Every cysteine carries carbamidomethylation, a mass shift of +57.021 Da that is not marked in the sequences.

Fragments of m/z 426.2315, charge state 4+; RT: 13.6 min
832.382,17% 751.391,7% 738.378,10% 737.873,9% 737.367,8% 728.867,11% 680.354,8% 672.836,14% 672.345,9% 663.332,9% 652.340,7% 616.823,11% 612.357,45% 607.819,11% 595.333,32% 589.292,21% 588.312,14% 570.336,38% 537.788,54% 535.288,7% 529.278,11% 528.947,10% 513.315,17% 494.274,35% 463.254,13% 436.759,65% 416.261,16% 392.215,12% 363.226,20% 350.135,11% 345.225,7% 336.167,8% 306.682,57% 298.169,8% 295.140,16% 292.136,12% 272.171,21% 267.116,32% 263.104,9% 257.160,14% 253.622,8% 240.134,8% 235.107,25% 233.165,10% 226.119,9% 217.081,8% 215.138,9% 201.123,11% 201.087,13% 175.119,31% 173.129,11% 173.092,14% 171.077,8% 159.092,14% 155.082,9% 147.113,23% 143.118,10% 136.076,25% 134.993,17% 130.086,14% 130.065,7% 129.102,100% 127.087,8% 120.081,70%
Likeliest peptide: VKNQGTSDFLPSRPR
Conf.: high, 99%
Formula: C73H120N24O23
Monoisotopic mass: 1700.8958 Da
Precursor error: +0.6 ppm
Explained intensity: 48%
Cleavages seen: 10 of 14
From protein: Protein-lysine 6-oxidase (LOX, P28300)
Organism: Homo sapiens
Order not shown by the fragments: V1-K2, N3-Q4, P11-R13
What each peak is:
- imm(F), 120.081
- y1, 175.119
- int DF-CO, 235.107
- int DF, 263.104
- y2, 272.171
- y5-NH3^2+, 298.169
- y5^2+, 306.682
- int SDF, 350.135
- y6^2+, 363.226
- y7^2+, 436.759
- y8^2+, 494.274
- y9-NH3^2+, 529.278
- y9^2+, 537.788
- y10^2+, 588.312
- y5-NH3, 595.333
- y11-H2O^2+, 607.819
- y5, 612.357
- y11^2+, 616.823
- y12-NH3^2+, 672.345
- y13-H2O^2+, 728.867
- y13^2+, 737.873
- y13^2+ 13C, 738.378

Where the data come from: The sample was obtained from Homo sapiens. Recorded for this sample: material: dermis (de-epithelialized skin); extract: 0.5 M sodium chloride (loosely bound ECM fraction). For digestion, trypsin was used. Acquisition instrument: Q Exactive.